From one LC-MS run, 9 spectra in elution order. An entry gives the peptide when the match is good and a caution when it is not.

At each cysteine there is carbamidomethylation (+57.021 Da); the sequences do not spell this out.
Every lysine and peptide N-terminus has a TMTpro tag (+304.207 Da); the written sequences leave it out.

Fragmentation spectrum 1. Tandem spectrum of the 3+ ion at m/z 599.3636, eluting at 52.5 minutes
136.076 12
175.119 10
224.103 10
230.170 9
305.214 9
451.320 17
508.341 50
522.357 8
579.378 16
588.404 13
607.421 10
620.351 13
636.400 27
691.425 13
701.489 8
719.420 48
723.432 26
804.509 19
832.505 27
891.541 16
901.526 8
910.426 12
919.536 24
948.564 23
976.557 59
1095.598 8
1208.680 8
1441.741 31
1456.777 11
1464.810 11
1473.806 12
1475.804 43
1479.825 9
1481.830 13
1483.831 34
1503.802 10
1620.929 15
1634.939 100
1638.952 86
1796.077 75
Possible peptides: {"AVLLTGEQGTAK": "probable, 90%"}
Formula: C67[13C]14H140N16[15N]4O24 | Monoisotopic mass: 1795.0700 Da | Mass error: -0.6 ppm | Backbone bonds with an ion: 4 of 11 | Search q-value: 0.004 | Order not fixed by the main ion series: A1-L3, T5-T10
Matched peaks: prec (1796.077), y1 (451.320), b3 (588.404), whole tag (305.214), b4 (701.489), y9 (1208.680), y8 (1095.598), y2 (522.357)

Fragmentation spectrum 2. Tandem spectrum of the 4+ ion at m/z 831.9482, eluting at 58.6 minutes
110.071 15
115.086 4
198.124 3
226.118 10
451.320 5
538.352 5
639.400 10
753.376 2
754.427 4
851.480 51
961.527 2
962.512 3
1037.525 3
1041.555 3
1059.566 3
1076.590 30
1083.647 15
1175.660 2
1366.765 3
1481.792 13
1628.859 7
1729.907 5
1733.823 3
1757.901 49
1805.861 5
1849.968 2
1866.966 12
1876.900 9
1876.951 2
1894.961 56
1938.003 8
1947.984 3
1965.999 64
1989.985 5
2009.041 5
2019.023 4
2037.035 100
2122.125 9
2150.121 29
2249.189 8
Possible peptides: {"MQSKPGEDFEHAALVPQPDTSK": "secure, 99%"}
Formula: C128[13C]21H237N31[15N]6O45S | Monoisotopic mass: 3323.7642 Da | Mass error: -0.1 ppm | Backbone bonds with an ion: 15 of 21 | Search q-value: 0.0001 | Order not fixed by the main ion series: M1-K4, P5-E7, P16-Q17
Matched peaks: b13 (2037.035), b12 (1965.999), b11 (1894.961), y5 (851.480), b10 (1757.901), y7 (1076.590), b14 (2150.121), b4 (1083.647), Imm-H (110.071), b8 (1481.792), a11 (1866.966), internal PQ (226.118), y3 (639.400), a14 (2122.125), b15 (2249.189), a12 (1938.003), b9 (1628.859), y2 (538.352), a13 (2009.041), y1 (451.320), a10 (1729.907), y4 (754.427), b13-H2O (2019.023), b7 (1366.765), internal PQ-CO (198.124), y6-NH3 (962.512), b12-H2O (1947.984), y7-NH3 (1059.566), y6-H2O (961.527), y8 (1175.660), b11-H2O (1876.951)

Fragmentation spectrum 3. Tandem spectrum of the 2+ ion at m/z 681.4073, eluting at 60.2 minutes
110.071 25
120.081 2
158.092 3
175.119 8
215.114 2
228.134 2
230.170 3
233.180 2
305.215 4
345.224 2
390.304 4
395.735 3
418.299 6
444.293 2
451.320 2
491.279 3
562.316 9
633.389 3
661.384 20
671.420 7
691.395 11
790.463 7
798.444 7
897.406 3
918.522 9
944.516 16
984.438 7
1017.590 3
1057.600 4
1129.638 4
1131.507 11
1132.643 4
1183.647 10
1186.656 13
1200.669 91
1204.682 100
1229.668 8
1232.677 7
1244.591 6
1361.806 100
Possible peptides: {"IGSEVQVLGR": "probable, 90%"}
Formula: C53[13C]7H105N15[15N]2O18 | Monoisotopic mass: 1360.7999 Da | Mass error: +0.1 ppm | Backbone bonds with an ion: 6 of 9 | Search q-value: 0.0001 | Order not fixed by the main ion series: G2-E4, L8-G9
Matched peaks: prec (1361.806), y9 (944.516), b4 (691.395), b6 (918.522), y1 (175.119), y6 (671.420), b5 (790.463), b1 (418.299), whole tag (305.215), a1 (390.304), b7 (1017.590), y1-NH3 (158.092), y3 (345.224), y4 (444.293), y2-NH3 (215.114)
Probably co-isolated: ADAVHLFSGSQFESSR/3 at m/z 681.35, with b2 (491.279), b3 (562.316), b4 (661.384), b5 (798.444), y8 (897.406), y9 (984.438), y10 (1131.507), y11 (1244.591)

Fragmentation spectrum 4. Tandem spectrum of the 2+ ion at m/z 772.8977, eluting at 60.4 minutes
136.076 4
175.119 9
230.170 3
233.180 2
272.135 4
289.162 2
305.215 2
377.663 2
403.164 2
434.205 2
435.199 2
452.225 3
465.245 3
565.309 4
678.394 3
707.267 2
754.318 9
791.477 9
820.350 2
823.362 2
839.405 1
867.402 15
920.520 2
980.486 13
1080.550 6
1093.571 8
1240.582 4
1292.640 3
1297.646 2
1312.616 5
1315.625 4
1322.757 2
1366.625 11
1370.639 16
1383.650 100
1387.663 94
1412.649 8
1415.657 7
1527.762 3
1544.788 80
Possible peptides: {"CCELLLYNR": "secure, 99%"}
Formula: C60[13C]7H110N16[15N]2O19S2 | Monoisotopic mass: 1543.7812 Da | Mass error: -0.2 ppm | Backbone bonds with an ion: 8 of 8 | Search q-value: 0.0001 | Order not fixed by the main ion series: none
Matched peaks: prec (1544.788), b4 (867.402), b5 (980.486), y6 (791.477), b3 (754.318), y1 (175.119), b6 (1093.571), y8 (1080.550), Imm-Y (136.076), y4 (565.309), y2-NH3 (272.135), y3 (452.225), y5 (678.394), b1 (465.245), y7 (920.520), whole tag (305.215), y2 (289.162), y3-NH3 (435.199), internal CEL (403.164), a4 (839.405)

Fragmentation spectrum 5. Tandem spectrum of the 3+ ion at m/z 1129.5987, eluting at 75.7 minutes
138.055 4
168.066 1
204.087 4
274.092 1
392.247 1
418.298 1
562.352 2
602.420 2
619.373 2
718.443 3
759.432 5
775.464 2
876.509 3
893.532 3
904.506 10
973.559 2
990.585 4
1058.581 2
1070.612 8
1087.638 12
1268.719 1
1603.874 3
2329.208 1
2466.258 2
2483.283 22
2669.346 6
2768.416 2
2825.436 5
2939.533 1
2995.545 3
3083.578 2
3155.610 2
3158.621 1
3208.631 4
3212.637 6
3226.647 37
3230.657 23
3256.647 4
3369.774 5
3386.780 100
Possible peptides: {"SGLGVGEPGPLGGSGAGESQMGLPPPPASLRPR": "probable, 90%"}
Formula: C140[13C]7H241N41[15N]2O46S | Monoisotopic mass: 3385.7737 Da | Mass error: +0.2 ppm | Backbone bonds with an ion: 12 of 32 | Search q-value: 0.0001 | Order not fixed by the main ion series: G2-L3, P8-G9, P10-L11, G12-E18, S19-L23, P26-R33
Matched peaks: prec (3386.780), y26 (2483.283), y10 (1087.638), b7 (904.506), y10-NH3 (1070.612), y28 (2669.346), y30 (2825.436), y9 (990.585), y8 (893.532), b5 (718.443), y15 (1603.874), y32 (2995.545), y8-NH3 (876.509), y26-NH3 (2466.258), b4 (619.373), b3 (562.352), y9-NH3 (973.559), y29 (2768.416), b6 (775.464), b9 (1058.581), y24 (2329.208), b1 (392.247), b11 (1268.719)

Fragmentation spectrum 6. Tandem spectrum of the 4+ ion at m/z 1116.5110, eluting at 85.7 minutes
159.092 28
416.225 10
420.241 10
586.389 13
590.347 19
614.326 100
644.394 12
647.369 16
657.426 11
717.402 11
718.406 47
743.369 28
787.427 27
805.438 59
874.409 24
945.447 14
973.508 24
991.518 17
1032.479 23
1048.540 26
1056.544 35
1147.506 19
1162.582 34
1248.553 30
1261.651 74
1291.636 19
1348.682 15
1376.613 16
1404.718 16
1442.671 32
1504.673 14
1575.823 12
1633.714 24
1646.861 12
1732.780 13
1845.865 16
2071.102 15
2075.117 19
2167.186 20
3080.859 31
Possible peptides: {"EPISQTTDDILVASAECPSDDEDIDPCEPSSGGLANPTR": "uncertain, 60%"}
Matched peaks: y11 (1056.544), y14 (1442.671), b9 (1291.636), b10 (1404.718), b3 (644.394)

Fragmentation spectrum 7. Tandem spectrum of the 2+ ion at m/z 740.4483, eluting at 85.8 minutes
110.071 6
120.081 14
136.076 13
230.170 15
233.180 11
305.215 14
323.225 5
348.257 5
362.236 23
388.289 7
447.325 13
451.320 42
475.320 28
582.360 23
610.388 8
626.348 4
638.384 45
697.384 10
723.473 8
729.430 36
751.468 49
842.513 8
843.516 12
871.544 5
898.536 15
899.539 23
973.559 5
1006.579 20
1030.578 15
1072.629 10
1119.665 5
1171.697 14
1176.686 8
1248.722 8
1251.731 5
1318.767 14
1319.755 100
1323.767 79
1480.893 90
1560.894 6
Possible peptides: {"GIYLFMK": "secure, 99%"}
Formula: C59[13C]14H116N10[15N]4O15S | Monoisotopic mass: 1478.8816 Da | Mass error: +0.3 ppm | Backbone bonds with an ion: 6 of 6 | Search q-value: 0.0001 | Order not fixed by the main ion series: none
Matched peaks: b4 (751.468), b3 (638.384), y1 (451.320), y3 (729.430), b2 (475.320), y2 (582.360), b1 (362.236), b5 (898.536), whole tag (305.215), Imm-F (120.081), Imm-Y (136.076), a2 (447.325), a4 (723.473), y4 (842.513), a3 (610.388)

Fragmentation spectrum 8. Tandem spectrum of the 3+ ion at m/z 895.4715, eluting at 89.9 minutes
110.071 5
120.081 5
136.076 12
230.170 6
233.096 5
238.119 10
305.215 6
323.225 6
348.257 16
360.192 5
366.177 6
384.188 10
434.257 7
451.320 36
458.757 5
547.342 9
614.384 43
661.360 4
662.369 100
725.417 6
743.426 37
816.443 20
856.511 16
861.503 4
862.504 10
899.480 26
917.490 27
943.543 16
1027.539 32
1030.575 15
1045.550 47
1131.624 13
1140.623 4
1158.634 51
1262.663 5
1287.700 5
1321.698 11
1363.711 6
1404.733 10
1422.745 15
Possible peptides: {"EIDPGTQLYTMTSSLEYK": "secure, 99%"}
Formula: C107[13C]14H192N22[15N]4O39S | Monoisotopic mass: 2683.3912 Da | Mass error: +0.6 ppm | Backbone bonds with an ion: 16 of 17 | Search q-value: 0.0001 | Order not fixed by the main ion series: P4-G5
Matched peaks: b3 (662.369), b8 (1158.634), b7 (1045.550), y2 (614.384), y3 (743.426), y1 (451.320), b7-H2O (1027.539), b6 (917.490), b6-H2O (899.480), b5 (816.443), y5 (943.543), y4 (856.511), y6 (1030.575), b10 (1422.745), y7 (1131.624), Imm-Y (136.076), b9 (1321.698), internal PGTQ (384.188), b10-H2O (1404.733), b2 (547.342), b1 (434.257), whole tag (305.215), y9 (1363.711), y3-H2O (725.417), y8 (1262.663), internal TM (233.096), b8-H2O (1140.623)

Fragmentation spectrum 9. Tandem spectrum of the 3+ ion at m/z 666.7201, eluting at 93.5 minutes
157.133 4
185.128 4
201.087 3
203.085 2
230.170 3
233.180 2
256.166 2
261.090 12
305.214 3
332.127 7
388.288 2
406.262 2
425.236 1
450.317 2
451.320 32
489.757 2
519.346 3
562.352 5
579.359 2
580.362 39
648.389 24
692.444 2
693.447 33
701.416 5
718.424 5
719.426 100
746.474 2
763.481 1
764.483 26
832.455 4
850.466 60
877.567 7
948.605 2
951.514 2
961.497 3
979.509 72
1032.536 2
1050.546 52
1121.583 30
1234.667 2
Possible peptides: {"TLEAMEAALALEK": "secure, 99%"}
Formula: C76[13C]14H154N16[15N]4O27S | Monoisotopic mass: 1997.1364 Da | Mass error: +1.0 ppm | Backbone bonds with an ion: 12 of 12 | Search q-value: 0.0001 | Order not fixed by the main ion series: none
Matched peaks: b4 (719.426), b6 (979.509), b5 (850.466), b7 (1050.546), y2 (580.362), y3 (693.447), y1 (451.320), b8 (1121.583), y4 (764.483), b3 (648.389), internal ME (261.090), internal EAM (332.127), y5 (877.567), y2-H2O (562.352), b4-H2O (701.416), internal AL-CO (157.133), internal AL (185.128), b5-H2O (832.455), b2 (519.346), whole tag (305.214), b6-H2O (961.497), internal EA (201.087), y6 (948.605), internal AAL (256.166), b1 (406.262), a6 (951.514), internal AM (203.085), y4-H2O (746.474), b9 (1234.667), b7-H2O (1032.536)

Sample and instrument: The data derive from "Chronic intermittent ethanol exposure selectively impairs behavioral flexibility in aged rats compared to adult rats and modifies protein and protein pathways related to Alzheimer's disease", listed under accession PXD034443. Sample source (organism): Rattus norvegicus. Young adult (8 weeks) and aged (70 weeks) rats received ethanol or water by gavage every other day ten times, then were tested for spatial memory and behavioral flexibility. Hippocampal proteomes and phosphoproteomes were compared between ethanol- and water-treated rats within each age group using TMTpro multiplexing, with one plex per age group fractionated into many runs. Sample conditions: material: hippocampus; time: aged (70 weeks old at start); tmt mix: ethanol gavage and water gavage rats; fraction: 3. enzyme=trypsin. What were the spectra measured on? Q Exactive HF.